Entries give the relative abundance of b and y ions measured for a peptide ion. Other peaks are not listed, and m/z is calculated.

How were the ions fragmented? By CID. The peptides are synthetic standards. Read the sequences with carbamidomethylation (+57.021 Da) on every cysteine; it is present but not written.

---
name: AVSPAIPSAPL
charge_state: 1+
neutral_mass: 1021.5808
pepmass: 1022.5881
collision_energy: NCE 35
Mz: [426.235, 484.277, 539.319, 597.361, 723.404, 765.451, 794.441, 852.483, 891.493]
i: [30, 509, 130, 30, 30, 170, 999, 110, 120]
assignment: ["b5+", "y5+", "b6+", "y6+", "b8+", "y8+", "b9+", "y9+", "b10+"]

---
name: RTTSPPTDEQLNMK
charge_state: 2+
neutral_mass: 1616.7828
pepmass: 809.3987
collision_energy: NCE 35
Mz: [392.196, 446.236, 505.280, 633.339, 736.346, 741.389, 762.381, 856.416, 985.458, 1113.517, 1172.562, 1226.601, 1340.644, 1471.685]
i: [143, 285, 143, 143, 285, 285, 856, 999, 285, 285, 285, 428, 285, 285]
assignment: ["y3+", "b4+", "y4+", "y5+", "b13++", "b7+", "y6+", "b8+", "b9+", "b10+", "y10+", "b11+", "b12+", "b13+"]

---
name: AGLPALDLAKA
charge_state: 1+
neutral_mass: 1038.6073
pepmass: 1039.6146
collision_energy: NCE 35
Mz: [339.203, 402.271, 410.240, 517.298, 523.324, 630.382, 638.351, 701.419, 751.435, 798.472, 822.472, 911.556, 950.567, 968.578]
i: [20, 40, 70, 110, 160, 90, 290, 20, 400, 639, 999, 80, 380, 80]
assignment: ["b4+", "y4+", "b5+", "y5+", "b6+", "y6+", "b7+", "y7+", "b8+", "y8+", "b9+", "y9+", "b10+", "y10+"]

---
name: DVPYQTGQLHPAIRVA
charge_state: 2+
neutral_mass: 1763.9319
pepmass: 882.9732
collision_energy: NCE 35
Mz: [345.224, 458.309, 529.346, 626.398, 645.867, 727.399, 763.457, 775.926, 788.915, 825.460, 838.449, 876.541, 1002.489, 1004.600, 1061.621, 1139.548, 1162.669, 1290.728, 1307.638, 1420.722]
i: [40, 20, 10, 480, 20, 10, 160, 999, 70, 350, 120, 30, 40, 30, 60, 240, 70, 20, 20, 40]
assignment: ["y3+", "y4+", "y5+", "y6+", "y12++", "y13++", "y7+", "y14++", "b14++", "y15++", "b15++", "y8+", "b9+", "y9+", "y10+", "b10+", "y11+", "y12+", "b12+", "b13+"]

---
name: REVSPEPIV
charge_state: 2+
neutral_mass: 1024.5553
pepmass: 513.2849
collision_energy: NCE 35
Mz: [328.223, 385.219, 398.203, 454.745, 457.266, 472.251, 554.318, 641.350, 698.347, 795.400, 908.484]
i: [390, 30, 430, 999, 10, 70, 40, 30, 559, 20, 120]
assignment: ["y3+", "b3+", "b7++", "b8++", "y4+", "b4+", "y5+", "y6+", "b6+", "b7+", "b8+"]

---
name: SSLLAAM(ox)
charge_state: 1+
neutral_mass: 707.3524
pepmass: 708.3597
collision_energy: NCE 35
Mz: [237.090, 288.155, 308.127, 401.239, 421.212, 472.277, 534.296, 543.314, 621.328]
i: [90, 30, 300, 70, 220, 569, 180, 999, 10]
assignment: ["y2+", "b3+", "y3+", "b4+", "y4+", "b5+", "y5+", "b6+", "y6+"]

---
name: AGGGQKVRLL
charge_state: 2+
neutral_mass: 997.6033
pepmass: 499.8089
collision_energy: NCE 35
Mz: [186.087, 243.109, 245.186, 299.669, 314.729, 371.167, 377.720, 401.287, 407.269, 434.262, 435.780, 464.290, 598.331, 628.450, 754.432, 756.509, 813.531, 867.516, 870.552, 927.573]
i: [77, 110, 88, 33, 99, 285, 999, 626, 296, 648, 911, 834, 395, 911, 154, 110, 77, 22, 66, 11]
assignment: ["b3+", "b4+", "y2+", "b7++", "y5++", "b5+", "b8++", "y3+", "y7++", "b9++", "y8++", "y9++", "b7+", "y5+", "b8+", "y6+", "y7+", "b9+", "y8+", "y9+"]

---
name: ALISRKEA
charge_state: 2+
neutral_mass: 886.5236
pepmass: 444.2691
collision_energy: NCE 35
Mz: [185.128, 219.098, 295.666, 298.213, 335.224, 347.193, 352.208, 385.245, 399.745, 408.751, 503.294, 541.346, 590.326, 669.441, 703.410]
i: [230, 20, 30, 60, 10, 30, 999, 60, 609, 649, 50, 100, 579, 220, 679]
assignment: ["b2+", "y2+", "y5++", "b3+", "b6++", "y3+", "y6++", "b4+", "b7++", "y7++", "y4+", "b5+", "y5+", "b6+", "y6+"]

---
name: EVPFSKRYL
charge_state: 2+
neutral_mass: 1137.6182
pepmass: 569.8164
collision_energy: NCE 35
Mz: [229.118, 451.266, 455.761, 504.269, 505.295, 560.271, 579.361, 666.393, 813.462, 910.515]
i: [10, 20, 999, 40, 100, 10, 10, 50, 20, 90]
assignment: ["b2+", "y3+", "y7++", "b8++", "y8++", "b5+", "y4+", "y5+", "y6+", "y7+"]

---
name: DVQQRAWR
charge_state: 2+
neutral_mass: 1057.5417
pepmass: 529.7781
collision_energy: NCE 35
Mz: [175.119, 215.103, 343.161, 361.198, 422.730, 432.235, 472.265, 627.321, 698.358, 884.437]
i: [50, 20, 10, 40, 30, 70, 999, 30, 40, 110]
assignment: ["y1+", "b2+", "b3+", "y2+", "y6++", "y3+", "y7++", "b5+", "b6+", "b7+"]

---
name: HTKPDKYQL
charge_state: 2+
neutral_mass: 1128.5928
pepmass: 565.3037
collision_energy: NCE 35
Mz: [239.114, 260.160, 354.195, 367.209, 423.224, 435.727, 446.250, 464.262, 496.774, 499.756, 551.319, 579.289, 666.346, 707.383, 763.398, 870.447, 891.493, 992.541]
i: [280, 40, 40, 60, 100, 50, 30, 10, 120, 999, 200, 80, 10, 140, 569, 100, 390, 70]
assignment: ["b2+", "y2+", "b6++", "b3+", "y3+", "b7++", "y7++", "b4+", "y8++", "b8++", "y4+", "b5+", "y5+", "b6+", "y6+", "b7+", "y7+", "y8+"]

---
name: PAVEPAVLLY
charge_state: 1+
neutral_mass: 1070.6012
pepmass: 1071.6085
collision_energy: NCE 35
Mz: [397.208, 494.261, 565.298, 578.355, 664.366, 675.408, 777.451, 804.450, 890.535, 903.519]
i: [120, 240, 80, 10, 320, 290, 649, 40, 999, 10]
assignment: ["b4+", "b5+", "b6+", "y5+", "b7+", "y6+", "b8+", "y7+", "b9+", "y8+"]